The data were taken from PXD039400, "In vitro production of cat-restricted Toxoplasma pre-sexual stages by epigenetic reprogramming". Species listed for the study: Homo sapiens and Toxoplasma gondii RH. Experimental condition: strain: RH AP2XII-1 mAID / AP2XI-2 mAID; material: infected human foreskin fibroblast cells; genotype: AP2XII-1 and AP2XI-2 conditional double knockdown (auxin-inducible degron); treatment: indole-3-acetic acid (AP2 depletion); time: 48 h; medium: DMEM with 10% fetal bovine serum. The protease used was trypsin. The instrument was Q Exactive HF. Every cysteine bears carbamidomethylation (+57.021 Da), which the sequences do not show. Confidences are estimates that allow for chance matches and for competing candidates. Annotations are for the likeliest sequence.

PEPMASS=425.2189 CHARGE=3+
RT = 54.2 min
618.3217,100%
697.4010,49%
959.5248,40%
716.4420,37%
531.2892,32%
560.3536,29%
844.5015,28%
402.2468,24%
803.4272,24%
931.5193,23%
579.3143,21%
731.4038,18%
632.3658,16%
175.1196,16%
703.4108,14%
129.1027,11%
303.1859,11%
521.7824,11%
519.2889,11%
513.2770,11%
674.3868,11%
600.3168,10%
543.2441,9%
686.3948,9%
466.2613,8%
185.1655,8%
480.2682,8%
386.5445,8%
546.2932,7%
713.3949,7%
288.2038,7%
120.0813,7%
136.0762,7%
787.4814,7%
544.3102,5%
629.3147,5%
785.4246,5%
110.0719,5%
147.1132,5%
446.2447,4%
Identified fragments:
a2	129.10
y1	175.12
y3	402.25
y4-H2O	513.28
y4	531.29
b6	543.24
y5-H2O	600.32
y5	618.32
y6-H2O	713.39
y6	731.40
Potential peptides:
1) VGGEEALSEVQR (confidence 90%)
Modified residues: none
Chemical formula: C52H88N16O21
Precursor error: +3.0 ppm
Explained intensity: 36%
Backbone bonds with an ion: 5 of 11
Source protein: Dihydropteroate synthase (BN1205_074700, B6KBG5)
Observed mass: 1272.635 Da
Order not fixed by the main ion series: V1-A6, V10-Q11
Probably co-isolated: VLVDGAGVTGVKR, 3+, precursor 424.26. Ions: y5 560.35, y7 716.44, y8 787.48, y9 844.50, y10 959.52